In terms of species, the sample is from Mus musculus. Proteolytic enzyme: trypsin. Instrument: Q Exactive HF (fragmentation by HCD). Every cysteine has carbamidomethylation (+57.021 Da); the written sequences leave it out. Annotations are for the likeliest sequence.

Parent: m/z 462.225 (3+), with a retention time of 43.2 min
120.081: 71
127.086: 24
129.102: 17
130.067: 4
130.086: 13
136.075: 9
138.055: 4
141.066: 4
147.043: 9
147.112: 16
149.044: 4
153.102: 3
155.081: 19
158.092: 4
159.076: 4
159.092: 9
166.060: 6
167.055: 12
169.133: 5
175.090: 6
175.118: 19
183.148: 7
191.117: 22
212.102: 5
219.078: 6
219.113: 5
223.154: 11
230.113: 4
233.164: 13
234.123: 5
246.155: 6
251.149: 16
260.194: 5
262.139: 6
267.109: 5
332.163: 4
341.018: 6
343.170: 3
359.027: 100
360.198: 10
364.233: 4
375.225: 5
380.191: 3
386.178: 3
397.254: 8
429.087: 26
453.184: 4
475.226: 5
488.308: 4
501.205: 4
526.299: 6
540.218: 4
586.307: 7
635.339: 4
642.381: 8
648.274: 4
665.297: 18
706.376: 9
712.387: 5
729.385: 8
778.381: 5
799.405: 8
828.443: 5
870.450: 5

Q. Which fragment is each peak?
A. 147.112 (y1), 260.194 (y2), 397.254 (y3), 526.299 (y4), 712.387 (y5), 799.405 (y6), 870.450 (y7), 155.081 (b2), 129.102 (y1-H2O), 130.086 (y1-NH3), 127.086 (a2), 159.092 (immonium W)

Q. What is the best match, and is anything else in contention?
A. GPMAGTASWEHIK [high, 99%]
Likely interfering peptide: AFAM(ox)IIDK [z=2] - 219.113 (b2), 262.139 (y2), 375.225 (y3), 488.308 (y4), 635.339 (y5), 706.376 (y6), 778.381 (b7)